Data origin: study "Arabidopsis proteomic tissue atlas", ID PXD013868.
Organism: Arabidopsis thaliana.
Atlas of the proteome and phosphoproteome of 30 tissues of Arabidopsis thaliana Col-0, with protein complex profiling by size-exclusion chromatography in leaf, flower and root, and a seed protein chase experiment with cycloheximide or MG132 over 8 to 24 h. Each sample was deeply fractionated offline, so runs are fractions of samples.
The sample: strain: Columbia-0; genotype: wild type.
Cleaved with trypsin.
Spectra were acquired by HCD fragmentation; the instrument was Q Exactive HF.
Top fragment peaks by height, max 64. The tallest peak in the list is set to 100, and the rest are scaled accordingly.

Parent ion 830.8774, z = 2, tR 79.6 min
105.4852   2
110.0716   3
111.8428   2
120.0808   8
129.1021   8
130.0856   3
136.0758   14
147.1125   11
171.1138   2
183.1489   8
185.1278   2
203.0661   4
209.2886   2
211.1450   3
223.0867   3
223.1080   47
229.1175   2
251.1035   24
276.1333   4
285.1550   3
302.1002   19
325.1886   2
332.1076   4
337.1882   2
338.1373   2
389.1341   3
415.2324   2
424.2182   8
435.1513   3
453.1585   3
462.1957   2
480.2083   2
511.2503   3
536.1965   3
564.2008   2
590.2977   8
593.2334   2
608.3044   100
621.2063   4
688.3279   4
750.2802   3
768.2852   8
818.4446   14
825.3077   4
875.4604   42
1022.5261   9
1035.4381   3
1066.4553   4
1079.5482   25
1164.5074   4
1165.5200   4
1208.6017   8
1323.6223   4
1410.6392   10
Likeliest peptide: SYSDEGFGPIPSSW[Trp->Kynurenin]K
Estimated probability: 90%
Mods: oxidation to kynurenine on W14 | Share of listed intensity explained: 88% | Cleavages seen: 12 of 14 | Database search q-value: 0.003 | Neutral mass: 1659.740 Da
Peak labels: 120.0808 (imm. F), 129.1021 (y1-H2O), 130.0856 (y1-NH3), 136.0758 (imm. Y), 147.1125 (y1), 183.1489 (internal PI-CO), 203.0661 (internal SD), 211.1450 (internal PI), 223.1080 (a2), 251.1035 (b2), 302.1002 (internal DEG), 332.1076 (internal SDE), 337.1882 (y2), 338.1373 (b3), 415.2324 (internal FGPI), 424.2182 (y3), 435.1513 (b4-H2O), 453.1585 (b4), 462.1957 (internal PSSW[Trp->Kynurenin]), 511.2503 (y4), 564.2008 (b5-H2O), 590.2977 (y5-H2O), 608.3044 (y5), 621.2063 (b6-H2O), 768.2852 (b7-H2O), 818.4446 (y7), 825.3077 (b8-H2O), 875.4604 (y8), 1022.5261 (y9), 1035.4381 (b10-H2O), 1079.5482 (y10), 1208.6017 (y11), 1323.6223 (y12), 1410.6392 (y13)